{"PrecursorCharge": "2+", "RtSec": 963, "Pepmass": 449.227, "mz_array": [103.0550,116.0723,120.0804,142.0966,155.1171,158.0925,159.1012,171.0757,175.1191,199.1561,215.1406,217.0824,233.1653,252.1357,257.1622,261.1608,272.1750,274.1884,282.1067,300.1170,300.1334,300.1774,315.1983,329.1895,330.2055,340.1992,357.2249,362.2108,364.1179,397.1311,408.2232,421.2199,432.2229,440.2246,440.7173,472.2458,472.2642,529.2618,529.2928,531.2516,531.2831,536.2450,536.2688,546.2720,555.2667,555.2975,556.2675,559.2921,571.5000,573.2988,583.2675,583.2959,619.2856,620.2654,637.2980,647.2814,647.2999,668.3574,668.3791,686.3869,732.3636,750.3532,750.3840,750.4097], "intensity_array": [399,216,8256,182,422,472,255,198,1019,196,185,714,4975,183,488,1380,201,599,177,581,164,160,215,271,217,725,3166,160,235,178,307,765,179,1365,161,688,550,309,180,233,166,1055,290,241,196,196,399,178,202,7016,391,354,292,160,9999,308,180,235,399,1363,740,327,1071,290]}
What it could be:
  FLTDM[Oxidation]VR [almost certain]
Calculated mass: 896.4426 Da; Explained intensity: 81%; Cleavages seen: 6 of 6; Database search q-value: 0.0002; Order not fixed by the main ion series: none
Explained peaks: y5 637.2980; imm(F) 120.0804; y5-CH4SO 573.2988; a2 233.1653; y3-CH4SO 357.2249; b2 261.1608; precursor-H2O^2+ 440.2246; y6-CH4SO 686.3869; y6 750.3840; y4 536.2450; y1 175.1191; y3 421.2199; y6-H2O 732.3636; internal-TD 217.0824; y4-CH4SO 472.2458; y2 274.1884; y2-NH3 257.1622; y1-NH3 158.0925; y5-H2O 619.2856; internal-TDM[Oxidation] 364.1179; internal-LT 215.1406; precursor-NH3^2+ 440.7173; b3 362.2108; y5-NH3 620.2654

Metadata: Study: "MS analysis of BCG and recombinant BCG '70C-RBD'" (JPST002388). The study checks expression of a recombinant fusion protein (MPB70 C-terminal region with the SARS-CoV-2 spike receptor-binding domain) in Mycobacterium bovis BCG. Culture filtrate and cell lysate of parental BCG and recombinant BCG 70C-RBD were separated by SDS-PAGE, and bands near 40 and 60 kDa were analysed by LC-MS/MS. Conditions of this sample: organism: Mycobacterium bovis BCG; medium: Sauton medium; extract: SDS-PAGE gel band, in-gel trypsin digest. Protease used: trypsin. Note that the instrument was TripleTOF 5600.